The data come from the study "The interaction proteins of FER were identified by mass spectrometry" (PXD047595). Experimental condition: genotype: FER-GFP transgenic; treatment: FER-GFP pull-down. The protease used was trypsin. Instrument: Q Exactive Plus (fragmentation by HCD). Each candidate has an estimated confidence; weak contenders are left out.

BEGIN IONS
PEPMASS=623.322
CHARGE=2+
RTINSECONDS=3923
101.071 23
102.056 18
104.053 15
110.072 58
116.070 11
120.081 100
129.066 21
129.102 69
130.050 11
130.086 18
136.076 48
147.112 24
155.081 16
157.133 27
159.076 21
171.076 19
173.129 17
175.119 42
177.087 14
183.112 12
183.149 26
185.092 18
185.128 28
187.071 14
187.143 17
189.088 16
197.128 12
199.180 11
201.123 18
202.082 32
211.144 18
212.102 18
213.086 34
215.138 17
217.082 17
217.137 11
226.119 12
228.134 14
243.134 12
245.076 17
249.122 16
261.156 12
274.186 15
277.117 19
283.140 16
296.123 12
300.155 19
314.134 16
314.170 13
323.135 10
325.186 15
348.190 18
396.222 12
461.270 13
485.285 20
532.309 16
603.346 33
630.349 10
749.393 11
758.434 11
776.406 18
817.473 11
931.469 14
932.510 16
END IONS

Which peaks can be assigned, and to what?
y1+ at 147.112 | y3+ at 261.156 | y4+ at 348.190 | y5+ at 461.270 | y6+ at 532.309 | y7+ at 603.346 | y9+ at 817.473 | y10+ at 932.510 | b2+ at 217.082 | b3+ at 314.134 | y1-H2O+ at 129.102 | y1-NH3+ at 130.086 | b3-H2O+ at 296.123 | a2+ at 189.088

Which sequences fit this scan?
TDPDTLAALSGGK (confidence 99%)